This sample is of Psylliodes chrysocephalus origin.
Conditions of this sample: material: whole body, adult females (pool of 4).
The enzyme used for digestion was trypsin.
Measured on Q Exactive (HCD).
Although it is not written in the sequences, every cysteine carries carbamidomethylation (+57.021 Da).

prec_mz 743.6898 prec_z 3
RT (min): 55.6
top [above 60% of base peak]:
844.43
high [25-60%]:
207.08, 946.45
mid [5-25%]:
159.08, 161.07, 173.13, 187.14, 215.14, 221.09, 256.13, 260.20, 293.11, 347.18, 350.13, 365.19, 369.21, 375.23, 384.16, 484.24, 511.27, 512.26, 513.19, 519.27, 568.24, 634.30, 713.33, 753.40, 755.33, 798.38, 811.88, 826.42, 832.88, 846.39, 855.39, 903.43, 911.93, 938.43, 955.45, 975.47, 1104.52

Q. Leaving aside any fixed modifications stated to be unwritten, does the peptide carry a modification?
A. Modifications to report: none.

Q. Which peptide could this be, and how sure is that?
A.
#1 NLHFSNLQCSGGHGLSLSIGM (near certain)

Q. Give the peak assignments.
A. y2 = 207.08 | b3 = 365.19 | b4 = 512.26 | b6 = 713.33 | b7 = 826.42 | b14++ = 755.33 | b15++ = 811.88 | b16++ = 855.39 | b17++ = 911.93 | b18++ = 955.45 | b3-H2O = 347.18 | b16-H2O++ = 846.39 | b17-NH3++ = 903.43 | b18-H2O++ = 946.45

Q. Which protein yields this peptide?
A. endo-polygalacturonase (PSYICH_LOCUS1998, A0A9P0CI89), residues 214 to 234 (other genes whose proteins hold it: 1).

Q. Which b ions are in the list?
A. b3, b4, b6, b7, b14, b15, b16, b17 and b18.